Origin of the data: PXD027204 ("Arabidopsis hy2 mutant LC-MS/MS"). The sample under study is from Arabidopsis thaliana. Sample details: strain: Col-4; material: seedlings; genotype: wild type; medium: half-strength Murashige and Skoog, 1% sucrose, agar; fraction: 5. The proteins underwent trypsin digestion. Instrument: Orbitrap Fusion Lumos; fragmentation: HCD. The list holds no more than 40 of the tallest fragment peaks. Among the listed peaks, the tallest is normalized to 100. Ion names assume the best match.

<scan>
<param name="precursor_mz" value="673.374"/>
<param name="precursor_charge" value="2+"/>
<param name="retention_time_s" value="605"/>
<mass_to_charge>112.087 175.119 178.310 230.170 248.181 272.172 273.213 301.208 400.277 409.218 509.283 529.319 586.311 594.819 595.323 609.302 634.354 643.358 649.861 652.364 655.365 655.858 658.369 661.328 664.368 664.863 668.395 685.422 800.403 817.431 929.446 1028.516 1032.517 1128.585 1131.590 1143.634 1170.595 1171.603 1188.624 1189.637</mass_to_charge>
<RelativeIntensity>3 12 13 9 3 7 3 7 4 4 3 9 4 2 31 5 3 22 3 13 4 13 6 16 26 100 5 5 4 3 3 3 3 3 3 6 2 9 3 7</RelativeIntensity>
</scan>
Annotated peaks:
175.119: y1 +R
661.328: y7
817.431: y8 +R
409.218: y8^2+
301.208: b1 +(tmt)-A
400.277: b2 +V
529.319: b3 +E
685.422: b4 +R
800.403: y8-NH3
929.446: y9-NH3
1028.516: y10-NH3
668.395: b4-NH3
273.213: a1
664.368: p-H2O^2+
664.863: p-NH3^2+
112.087: imm(R-NH3)
230.170: tag ion
Best hit: (tmt)-AVERPGSSASR
Posterior probability: 99%
PTMs: a TMT 6/10/11-plex tag on the N-terminus
Formula: C52[13C]4H97N18[15N]O19
Bonds covered: 5 of 10
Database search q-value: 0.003
Precursor neutral mass: 1344.733 Da